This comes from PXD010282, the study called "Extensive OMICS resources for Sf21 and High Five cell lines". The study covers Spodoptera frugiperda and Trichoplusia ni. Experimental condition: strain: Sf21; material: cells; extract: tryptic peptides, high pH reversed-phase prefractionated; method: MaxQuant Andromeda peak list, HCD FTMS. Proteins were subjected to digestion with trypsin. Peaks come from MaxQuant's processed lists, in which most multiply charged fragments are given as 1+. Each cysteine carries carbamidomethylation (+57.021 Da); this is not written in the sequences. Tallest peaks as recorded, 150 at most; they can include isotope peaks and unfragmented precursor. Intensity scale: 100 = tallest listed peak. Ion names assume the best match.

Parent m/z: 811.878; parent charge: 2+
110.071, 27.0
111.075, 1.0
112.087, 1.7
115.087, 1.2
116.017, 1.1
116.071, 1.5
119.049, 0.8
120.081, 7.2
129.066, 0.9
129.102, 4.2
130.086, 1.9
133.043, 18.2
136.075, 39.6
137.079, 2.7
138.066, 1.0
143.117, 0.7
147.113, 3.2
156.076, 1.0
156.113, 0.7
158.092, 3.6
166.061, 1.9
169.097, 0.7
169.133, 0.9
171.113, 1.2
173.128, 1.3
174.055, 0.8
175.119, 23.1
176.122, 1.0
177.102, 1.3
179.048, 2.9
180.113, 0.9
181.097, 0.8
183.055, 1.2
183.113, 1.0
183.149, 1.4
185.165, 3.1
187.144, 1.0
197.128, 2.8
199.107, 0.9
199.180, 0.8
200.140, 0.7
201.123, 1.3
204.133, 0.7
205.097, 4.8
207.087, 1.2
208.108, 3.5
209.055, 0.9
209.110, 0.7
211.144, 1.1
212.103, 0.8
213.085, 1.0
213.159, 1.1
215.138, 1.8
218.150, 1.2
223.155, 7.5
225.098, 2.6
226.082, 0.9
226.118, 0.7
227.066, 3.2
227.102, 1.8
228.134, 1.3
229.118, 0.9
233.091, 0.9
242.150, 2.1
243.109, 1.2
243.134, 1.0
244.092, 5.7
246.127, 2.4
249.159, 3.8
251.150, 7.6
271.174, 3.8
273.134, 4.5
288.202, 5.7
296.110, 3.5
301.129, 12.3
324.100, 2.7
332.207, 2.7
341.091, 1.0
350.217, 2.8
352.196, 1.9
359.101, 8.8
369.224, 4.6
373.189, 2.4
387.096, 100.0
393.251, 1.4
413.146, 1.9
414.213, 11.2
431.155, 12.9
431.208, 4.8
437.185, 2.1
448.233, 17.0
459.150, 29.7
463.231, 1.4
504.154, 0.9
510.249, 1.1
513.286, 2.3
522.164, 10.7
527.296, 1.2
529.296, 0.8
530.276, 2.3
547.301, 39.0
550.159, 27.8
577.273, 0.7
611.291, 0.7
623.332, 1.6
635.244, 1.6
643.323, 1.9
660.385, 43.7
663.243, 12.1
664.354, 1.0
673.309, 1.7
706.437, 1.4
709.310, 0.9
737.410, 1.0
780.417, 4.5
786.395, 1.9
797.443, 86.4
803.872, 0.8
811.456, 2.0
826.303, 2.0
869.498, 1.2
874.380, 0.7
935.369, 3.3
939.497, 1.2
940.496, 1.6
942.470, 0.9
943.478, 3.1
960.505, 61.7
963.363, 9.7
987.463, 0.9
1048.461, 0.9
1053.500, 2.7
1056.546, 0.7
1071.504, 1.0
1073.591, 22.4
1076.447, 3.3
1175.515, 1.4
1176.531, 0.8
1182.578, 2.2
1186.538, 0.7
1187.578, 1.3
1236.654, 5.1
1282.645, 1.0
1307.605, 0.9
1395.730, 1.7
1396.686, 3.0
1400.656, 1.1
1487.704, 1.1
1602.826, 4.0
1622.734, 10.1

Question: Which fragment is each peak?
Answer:
110.071	imm H
111.075	imm H isotope
112.087	imm R-NH3
133.043	imm C(cam)
136.075	imm Y
137.079	imm Y isotope
158.092	y1-NH3
175.119	y1
176.122	y1 isotope
185.165	int(IV-CO)
209.055	b2-H2O
213.159	int(IV)
223.155	int(HI-CO)
227.066	b2
251.150	int(HI)
271.174	y2-NH3
273.134	int(YH-CO)
288.202	y2
301.129	int(YH)
324.100	int(CY)
350.217	int(HIV)
359.101	a3
373.189	int(IVC)
387.096	b3
414.213	int(LYH)
431.208	y3-NH3
437.185	int(CYL)
448.233	y3
510.249	int(HIVC)
522.164	a4
527.296	int(LYHI)
530.276	y4-NH3
547.301	y4
550.159	b4
577.273	int(YLYH)
635.244	a5
660.385	y5
663.243	b5
780.417	y6-NH3
797.443	y6
826.303	b6
935.369	a7
943.478	y7-NH3
960.505	y7
963.363	b7
1073.591	y8
1076.447	b8
1175.515	b9
1236.654	y9
1396.686	y10
1622.734	p

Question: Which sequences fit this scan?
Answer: [Gln->pyro-Glu]-QDCYLYHIVCLR
Certainty: confident, 99%

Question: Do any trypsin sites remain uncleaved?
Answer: No site was missed.

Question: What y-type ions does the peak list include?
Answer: y1, y2, y3, y4, y5, y6, y7, y8, y9 and y10.